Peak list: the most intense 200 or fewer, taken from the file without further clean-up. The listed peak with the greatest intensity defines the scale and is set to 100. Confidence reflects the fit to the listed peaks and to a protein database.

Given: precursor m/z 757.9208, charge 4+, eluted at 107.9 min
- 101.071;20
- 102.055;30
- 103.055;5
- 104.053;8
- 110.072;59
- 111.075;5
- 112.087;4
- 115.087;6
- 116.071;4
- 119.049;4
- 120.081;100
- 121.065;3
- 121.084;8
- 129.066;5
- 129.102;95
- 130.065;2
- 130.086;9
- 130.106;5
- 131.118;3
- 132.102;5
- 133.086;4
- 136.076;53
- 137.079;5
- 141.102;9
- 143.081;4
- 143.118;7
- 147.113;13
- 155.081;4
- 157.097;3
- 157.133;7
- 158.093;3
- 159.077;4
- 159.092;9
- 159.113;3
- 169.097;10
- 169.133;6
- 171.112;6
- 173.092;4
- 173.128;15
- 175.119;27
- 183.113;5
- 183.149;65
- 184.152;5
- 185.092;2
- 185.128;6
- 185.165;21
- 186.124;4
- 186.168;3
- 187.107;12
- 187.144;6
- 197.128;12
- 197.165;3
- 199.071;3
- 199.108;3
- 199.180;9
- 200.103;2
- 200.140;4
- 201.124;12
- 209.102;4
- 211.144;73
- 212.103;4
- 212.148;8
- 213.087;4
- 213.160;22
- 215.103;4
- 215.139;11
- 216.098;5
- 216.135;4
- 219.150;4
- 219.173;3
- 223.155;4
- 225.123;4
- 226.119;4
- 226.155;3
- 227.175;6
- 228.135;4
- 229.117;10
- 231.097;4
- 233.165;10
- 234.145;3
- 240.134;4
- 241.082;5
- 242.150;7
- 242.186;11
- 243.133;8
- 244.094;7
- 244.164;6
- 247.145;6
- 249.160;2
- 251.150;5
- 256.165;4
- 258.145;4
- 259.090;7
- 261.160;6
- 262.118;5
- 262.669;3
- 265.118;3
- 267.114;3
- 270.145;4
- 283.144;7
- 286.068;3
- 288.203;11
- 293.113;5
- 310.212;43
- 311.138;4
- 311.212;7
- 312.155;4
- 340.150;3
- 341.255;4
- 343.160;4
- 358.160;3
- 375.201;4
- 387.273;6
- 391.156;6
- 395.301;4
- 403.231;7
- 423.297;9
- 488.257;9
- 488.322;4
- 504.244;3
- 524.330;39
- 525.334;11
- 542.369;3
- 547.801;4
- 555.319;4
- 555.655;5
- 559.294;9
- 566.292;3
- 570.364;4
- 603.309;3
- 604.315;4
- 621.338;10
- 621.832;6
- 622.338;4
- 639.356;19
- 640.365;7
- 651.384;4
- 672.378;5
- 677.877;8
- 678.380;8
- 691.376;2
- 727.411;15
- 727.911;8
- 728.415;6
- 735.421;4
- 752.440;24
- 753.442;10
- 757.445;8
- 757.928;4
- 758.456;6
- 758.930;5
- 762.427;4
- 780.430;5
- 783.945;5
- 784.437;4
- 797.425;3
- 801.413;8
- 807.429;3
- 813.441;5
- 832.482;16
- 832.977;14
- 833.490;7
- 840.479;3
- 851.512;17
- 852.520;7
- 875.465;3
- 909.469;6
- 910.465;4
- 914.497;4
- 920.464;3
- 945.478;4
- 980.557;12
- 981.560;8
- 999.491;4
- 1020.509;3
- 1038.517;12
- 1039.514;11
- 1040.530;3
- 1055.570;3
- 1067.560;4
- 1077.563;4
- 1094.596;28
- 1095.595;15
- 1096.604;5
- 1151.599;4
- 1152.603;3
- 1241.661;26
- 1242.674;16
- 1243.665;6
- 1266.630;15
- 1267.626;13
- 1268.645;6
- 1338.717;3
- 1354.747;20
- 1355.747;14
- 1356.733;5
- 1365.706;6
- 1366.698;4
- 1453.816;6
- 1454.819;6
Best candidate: LKVFYEEELDVPLVLFNEVLDHVLR
ID confidence: fairly confident
Also possible: n/a
Modified residues: none
Calculated monoisotopic mass: 3027.6321 Da
Mass error: +7.3 ppm
Cleavages seen: 23 of 24
Taxon: Homo sapiens
Residues the ladder does not order: L1-K2
Annotated peaks: 120.081 -> Imm-F | 211.144 -> internal PL | 183.149 -> internal PL-28 | 110.072 -> Imm-H | 136.076 -> Imm-Y | 310.212 -> internal VPL | 524.330 -> y4 | 102.055 -> Imm-E | 1094.596 -> y9 | 175.119 -> y1 | 1241.661 -> y10 | 752.440 -> y6 | 213.160 -> internal LV | 185.165 -> internal LV-28 | 1354.747 -> y11 | 639.356 -> y5 | 851.512 -> y7 | 832.482 -> y14^2+ | 1242.674 -> y10 isotope | 1266.630 -> b10 | 1095.595 -> y9 isotope | 727.411 -> y12^2+ | 832.977 -> y14^2+ isotope | 1355.747 -> y11 isotope | 1267.626 -> b10 isotope | 197.128 -> internal VP | 980.557 -> y8 | 187.107 -> internal DV-28 | 201.124 -> internal LD-28 | 1038.517 -> b8 | 242.186 -> b2 | 288.203 -> y2 | 1039.514 -> b8 isotope | 525.334 -> y4 isotope | 215.139 -> internal EL-28 | 233.165 -> internal LF-28 | 621.338 -> y10^2+ | 229.117 -> internal LD | 753.442 -> y6 isotope | 423.297 -> internal PLVL | 727.911 -> y12^2+ isotope | 121.084 -> Imm-F isotope | 678.380 -> y11^2+ isotope | 981.560 -> y8 isotope | 212.148 -> internal PL isotope | 243.133 -> internal EL | 677.877 -> y11^2+ | 244.094 -> internal NE | 259.090 -> internal EE | 852.520 -> y7 isotope | 311.212 -> internal VPL isotope | 640.365 -> y5 isotope | 283.144 -> internal FY-28 | 1454.819 -> y12 isotope | 909.469 -> b7 | 1453.816 -> y12 | 261.160 -> internal LF | 728.415 -> y12^2+ 2nd isotope | 387.273 -> y3 | 1365.706 -> b11 | 169.133 -> internal VP-28 | 247.145 -> internal VF | 780.430 -> b6 | 262.118 -> internal FN | 184.152 -> internal PL-28 isotope | 293.113 -> internal YE | 1096.604 -> y9 2nd isotope | 111.075 -> Imm-H isotope | 241.082 -> internal EE-18 | 555.655 -> y14^3+ isotope | 216.098 -> internal NE-28 | 137.079 -> Imm-Y isotope | 783.945 -> y13^2+ | 311.138 -> internal FY | 312.155 -> internal DVP | 341.255 -> b3 | 547.801 -> y9^2+ | 215.103 -> internal DV | 651.384 -> b5 | 343.160 -> internal NEV | 1366.698 -> b11 isotope | 1077.563 -> y9-17 | 555.319 -> y14^3+ | 488.322 -> b4 | 735.421 -> y6-17 | 112.087 -> Imm-R-17 | 910.465 -> b7 isotope | 225.123 -> internal EL-18 | 762.427 -> b6-18 | 570.364 -> internal PLVLF | 1151.599 -> b9 | 219.150 -> internal VF-28 | 231.097 -> internal EE-28 | 375.201 -> internal LFN | 504.244 -> internal LFNE | 358.160 -> internal ELD | 158.093 -> y1-17 | 186.168 -> internal LV-28 isotope | 1020.509 -> b8-18 | 340.150 -> internal ELD-18 | 1152.603 -> b9 isotope | 265.118 -> internal YE-28 | 262.669 -> y4^2+

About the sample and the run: Source organism: Homo sapiens. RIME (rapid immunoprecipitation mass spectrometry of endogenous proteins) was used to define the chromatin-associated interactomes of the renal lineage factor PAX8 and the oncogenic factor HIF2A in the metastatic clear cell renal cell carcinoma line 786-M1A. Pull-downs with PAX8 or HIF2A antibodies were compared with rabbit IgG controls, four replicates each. Immunoprecipitation with anti-PAX8, anti-HIF2A or rabbit IgG; on-bead trypsin digestion, C18 cleanup, Dionex Ultimate 3000 UHPLC coupled to Q Exactive. Conditions of this sample: material: cells; health: clear cell renal cell carcinoma; treatment: anti-HIF2A pull-down. The protease here was trypsin. MS2 spectra: HCD, acquired on Q Exactive.